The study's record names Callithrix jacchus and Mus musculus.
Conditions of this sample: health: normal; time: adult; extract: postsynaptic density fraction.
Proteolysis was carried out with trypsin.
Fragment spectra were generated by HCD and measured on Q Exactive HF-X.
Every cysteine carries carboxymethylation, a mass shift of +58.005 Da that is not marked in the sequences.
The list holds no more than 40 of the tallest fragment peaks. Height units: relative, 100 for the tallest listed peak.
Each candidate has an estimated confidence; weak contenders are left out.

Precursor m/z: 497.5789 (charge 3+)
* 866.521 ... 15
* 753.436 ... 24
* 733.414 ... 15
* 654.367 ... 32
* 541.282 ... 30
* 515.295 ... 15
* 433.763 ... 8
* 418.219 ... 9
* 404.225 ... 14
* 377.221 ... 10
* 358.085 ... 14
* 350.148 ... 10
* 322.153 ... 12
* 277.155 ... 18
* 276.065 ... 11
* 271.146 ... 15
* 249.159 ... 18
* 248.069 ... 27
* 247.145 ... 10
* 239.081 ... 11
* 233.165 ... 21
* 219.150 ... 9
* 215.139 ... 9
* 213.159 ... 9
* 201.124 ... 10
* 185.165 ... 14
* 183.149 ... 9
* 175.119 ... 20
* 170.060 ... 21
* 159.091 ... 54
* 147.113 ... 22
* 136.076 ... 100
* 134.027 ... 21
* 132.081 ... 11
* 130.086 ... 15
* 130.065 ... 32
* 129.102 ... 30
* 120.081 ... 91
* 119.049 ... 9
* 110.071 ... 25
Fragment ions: y1 = 175.119, y3 = 404.225, y4 = 541.282, y4++ = 271.146, y5 = 654.367, y6 = 753.436, y6++ = 377.221, y7 = 866.521, y7++ = 433.763, y8++ = 515.295, b2 = 276.065, a2 = 248.069, int. LV-CO = 185.165, int. LV = 213.159, int. YL-CO = 249.159, int. YL = 277.155, int. WY-CO = 322.153, int. WY = 350.148, immonium H = 110.071, immonium Y = 136.076, immonium W = 159.091
Peptide call: NCWYLVLHQTR
Estimated confidence: near certain, 99%
Mods: only the fixed ones; Theoretical neutral mass: 1489.7136 Da; Share of listed intensity explained: 56%; Backbone bonds with an ion: 8 of 10; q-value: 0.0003; Neutral mass: 1489.715 Da